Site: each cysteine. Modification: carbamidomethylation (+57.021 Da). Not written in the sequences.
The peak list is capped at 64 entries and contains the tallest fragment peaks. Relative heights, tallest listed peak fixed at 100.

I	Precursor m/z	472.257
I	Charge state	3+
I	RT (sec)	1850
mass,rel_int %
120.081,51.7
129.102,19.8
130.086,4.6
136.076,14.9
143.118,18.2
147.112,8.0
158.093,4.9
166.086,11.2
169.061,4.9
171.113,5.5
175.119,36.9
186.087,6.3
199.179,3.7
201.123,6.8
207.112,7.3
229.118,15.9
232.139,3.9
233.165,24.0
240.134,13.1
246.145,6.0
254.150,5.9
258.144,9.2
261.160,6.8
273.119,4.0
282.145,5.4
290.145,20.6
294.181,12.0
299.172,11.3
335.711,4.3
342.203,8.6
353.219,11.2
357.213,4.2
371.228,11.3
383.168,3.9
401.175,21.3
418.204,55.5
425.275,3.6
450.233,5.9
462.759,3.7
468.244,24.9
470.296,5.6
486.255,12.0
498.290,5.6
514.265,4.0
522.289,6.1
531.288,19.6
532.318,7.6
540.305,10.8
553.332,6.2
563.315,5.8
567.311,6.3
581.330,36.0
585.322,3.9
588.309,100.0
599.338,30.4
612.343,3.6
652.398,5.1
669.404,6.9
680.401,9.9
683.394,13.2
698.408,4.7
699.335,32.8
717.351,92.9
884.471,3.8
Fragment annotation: 143.118 [internal GL-CO] | 158.093 [y(1)-NH3] | 171.113 [internal GL] | 175.119 [y(1)] | 201.123 [internal LD-CO] | 229.118 [internal LD] | 240.134 [b(2)-H2O] | 258.144 [b(2)] | 273.119 [y(2)-NH3] | 290.145 [y(2)] | 299.172 [internal GLQ] | 342.203 [internal LDL] | 353.219 [b(3)-H2O] | 357.213 [internal KLD] | 371.228 [b(3)] | 401.175 [y(3)-NH3] | 418.204 [y(3)] | 468.244 [b(4)-H2O] | 470.296 [internal KLDL] | 486.255 [b(4)] | 514.265 [y(4)-NH3] | 531.288 [y(4)] | 563.315 [b(10)++] | 581.330 [b(5)-H2O] | 588.309 [y(5)] | 599.338 [b(5)] | 680.401 [b(6)-H2O] | 698.408 [b(6)] | 699.335 [y(6)-H2O] | 717.351 [y(6)] | 884.471 [b(8)]
First choice: EKLDLVEGLQDR
Match probability: 99%
Could also be: none found
PTMs: none
Calculated monoisotopic mass: 1413.7464 Da
Matched intensity: 69%
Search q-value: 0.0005

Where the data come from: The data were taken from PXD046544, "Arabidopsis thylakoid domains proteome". The sample originates from Arabidopsis thaliana. Recorded for this sample: strain: Col-0; genotype: wild type; material: thylakoid grana fraction. Proteolytic enzyme: trypsin. Instrument: Q Exactive (fragmentation by HCD).